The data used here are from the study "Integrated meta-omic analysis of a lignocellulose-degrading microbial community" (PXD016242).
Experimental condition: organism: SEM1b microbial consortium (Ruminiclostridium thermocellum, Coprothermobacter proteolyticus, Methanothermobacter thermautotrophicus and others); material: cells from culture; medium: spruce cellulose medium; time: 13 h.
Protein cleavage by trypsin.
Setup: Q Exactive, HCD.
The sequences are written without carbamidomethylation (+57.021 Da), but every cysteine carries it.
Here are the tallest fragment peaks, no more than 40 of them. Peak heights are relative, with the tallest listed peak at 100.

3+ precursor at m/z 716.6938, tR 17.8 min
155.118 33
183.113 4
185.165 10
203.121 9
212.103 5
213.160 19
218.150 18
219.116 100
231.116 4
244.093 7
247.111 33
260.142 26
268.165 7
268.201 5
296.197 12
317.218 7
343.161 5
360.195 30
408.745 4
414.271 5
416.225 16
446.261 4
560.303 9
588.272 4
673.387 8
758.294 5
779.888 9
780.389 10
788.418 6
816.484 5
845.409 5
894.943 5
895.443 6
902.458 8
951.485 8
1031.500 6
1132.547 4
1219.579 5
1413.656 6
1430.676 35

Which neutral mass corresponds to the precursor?
In daltons, 2147.060, from (m/z − 1.00728) × 3.

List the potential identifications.
- M[+15.9949]VIVMKPNSTENDINEVAK [near certain]

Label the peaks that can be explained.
[(183.113, "b2-64"), (185.165, "int(VI-28)"), (203.121, "int(VM-28)"), (212.103, "int(PN)"), (213.160, "int(VI)"), (218.150, "y2"), (219.116, "a2"), (231.116, "int(VM)"), (244.093, "int(EN)"), (247.111, "b2"), (260.142, "int(MK)"), (296.197, "b3-64"), (317.218, "y3"), (343.161, "int(NDI)"), (360.195, "b3"), (446.261, "y4"), (560.303, "y5"), (673.387, "y6"), (779.888, "y14(2+)"), (780.389, "y14(2+) 13C"), (788.418, "y7"), (845.409, "y15(2+)"), (894.943, "y16(2+)"), (895.443, "y16(2+) 13C"), (902.458, "y8"), (951.485, "y17(2+)"), (1031.500, "y9"), (1132.547, "y10"), (1219.579, "y11"), (1413.656, "y13-17"), (1430.676, "y13")]